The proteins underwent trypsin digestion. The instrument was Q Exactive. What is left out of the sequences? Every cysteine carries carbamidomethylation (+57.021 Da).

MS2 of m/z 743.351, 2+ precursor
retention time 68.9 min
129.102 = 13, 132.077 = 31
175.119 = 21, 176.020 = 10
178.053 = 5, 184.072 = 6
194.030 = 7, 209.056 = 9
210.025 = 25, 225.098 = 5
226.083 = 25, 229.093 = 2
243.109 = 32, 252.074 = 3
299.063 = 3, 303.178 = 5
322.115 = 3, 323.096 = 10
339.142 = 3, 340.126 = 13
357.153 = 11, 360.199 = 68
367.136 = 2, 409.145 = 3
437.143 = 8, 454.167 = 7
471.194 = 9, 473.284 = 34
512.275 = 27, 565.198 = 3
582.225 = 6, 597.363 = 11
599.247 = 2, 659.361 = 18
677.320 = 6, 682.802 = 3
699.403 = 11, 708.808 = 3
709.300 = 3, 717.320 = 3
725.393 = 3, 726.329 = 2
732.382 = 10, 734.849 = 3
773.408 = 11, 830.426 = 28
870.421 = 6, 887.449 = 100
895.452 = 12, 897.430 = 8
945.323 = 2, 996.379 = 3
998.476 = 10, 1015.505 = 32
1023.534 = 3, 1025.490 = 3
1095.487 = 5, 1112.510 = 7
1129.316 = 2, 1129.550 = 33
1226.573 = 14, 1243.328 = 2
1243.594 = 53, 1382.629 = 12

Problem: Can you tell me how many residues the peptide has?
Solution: 13 residues.

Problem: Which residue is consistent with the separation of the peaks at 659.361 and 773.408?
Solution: The gap amounts to 114.047; the matching residue is asparagine (N) at residue mass 114.043.

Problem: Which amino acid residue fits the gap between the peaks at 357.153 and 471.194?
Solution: The step is 114.041; asparagine (N) has residue mass 114.043 and matches it.

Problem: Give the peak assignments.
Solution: 175.119 y1+ | 303.178 y2+ | 360.199 y3+ | 473.284 y4+ | 659.361 y5+ | 773.408 y6+ | 830.426 y7+ | 887.449 y8+ | 1015.505 y9+ | 1129.550 y10+ | 1243.594 y11+ | 243.109 b2+ | 357.153 b3+ | 471.194 b4+ | 599.247 b5+ | 870.421 y8-NH3+ | 998.476 y9-NH3+ | 1226.573 y11-NH3+ | 225.098 b2-H2O+ | 226.083 b2-NH3+ | 339.142 b3-H2O+ | 340.126 b3-NH3+ | 454.167 b4-NH3+ | 582.225 b5-NH3+ | 229.093 internal-NN

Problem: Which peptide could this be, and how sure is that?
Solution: NQNNQGGNWLGQR
Match confidence: secure, 99%

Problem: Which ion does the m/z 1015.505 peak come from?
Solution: m/z 1015.505: y9+, the last 9 residues (QGGNWLGQR), charge 1+.

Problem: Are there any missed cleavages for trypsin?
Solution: None present.